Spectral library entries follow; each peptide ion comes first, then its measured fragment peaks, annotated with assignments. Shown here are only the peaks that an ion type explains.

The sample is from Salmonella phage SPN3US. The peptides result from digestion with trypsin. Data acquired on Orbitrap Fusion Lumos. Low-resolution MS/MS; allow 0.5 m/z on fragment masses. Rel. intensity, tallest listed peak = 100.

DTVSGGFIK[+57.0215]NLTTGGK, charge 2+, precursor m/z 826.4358
298.14 [100] [b3-H2O]
669.27 [100] [y13²⁺]
217.11 [93] [b2]
875.45 [77] [y8]
261.15 [69] [y3]
199.09 [64] [b2-H2O]
362.19 [63] [y4]
463.19 [60] [y5]
189.13 [55] [a2]
690.33 [54] [y7]
625.71 [50] [y12²⁺]
718.80 [40] [y14²⁺]
186.19 [39] [y2-H2O]
204.15 [37] [y2]
129.07 [37] [y1-H2O]
988.52 [33] [y9]
147.21 [31] [y1]
576.33 [27] [y6]
403.17 [25] [b4]
316.18 [25] [b3]
120.06 [24] [immonium F]
499.19 [22] [b6-H2O]
817.75 [21] [precursor-H2O²⁺]
Posterior probability: 90%